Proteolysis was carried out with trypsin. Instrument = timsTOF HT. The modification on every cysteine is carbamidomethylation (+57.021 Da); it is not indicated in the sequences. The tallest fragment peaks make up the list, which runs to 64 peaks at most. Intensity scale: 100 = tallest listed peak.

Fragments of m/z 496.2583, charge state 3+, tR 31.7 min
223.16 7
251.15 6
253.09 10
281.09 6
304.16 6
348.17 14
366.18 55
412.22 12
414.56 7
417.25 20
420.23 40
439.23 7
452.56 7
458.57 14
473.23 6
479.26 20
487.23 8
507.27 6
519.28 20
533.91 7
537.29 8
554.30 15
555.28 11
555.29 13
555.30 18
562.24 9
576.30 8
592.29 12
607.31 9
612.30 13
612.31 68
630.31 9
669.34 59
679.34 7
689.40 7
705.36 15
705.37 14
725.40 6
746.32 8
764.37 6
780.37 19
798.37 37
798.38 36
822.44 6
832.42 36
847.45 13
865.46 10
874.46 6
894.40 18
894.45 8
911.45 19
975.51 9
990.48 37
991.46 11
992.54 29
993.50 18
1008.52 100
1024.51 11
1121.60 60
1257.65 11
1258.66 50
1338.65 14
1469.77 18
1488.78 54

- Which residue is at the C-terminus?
  It is arginine (R).

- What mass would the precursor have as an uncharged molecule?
  1485.753 Da, the result of (m/z minus 1.00728) times 3.

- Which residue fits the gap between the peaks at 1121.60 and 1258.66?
  The gap amounts to 137.06; the matching residue is histidine (H) at residue mass 137.06.

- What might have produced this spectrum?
  IDHLPIEDHIER (confidence 99%)

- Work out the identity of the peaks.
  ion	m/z
y2	304.16
b3-H2O	348.17
b3	366.18
y3	417.25
y10+++	420.23
b4	479.26
y4	554.30
y5	669.34
b6	689.40
int(PIEDHI)	705.36
y6-H2O	780.37
y6	798.37
y7-NH3	894.45
y7	911.45
y8	1008.52
y9	1121.60
y10	1258.66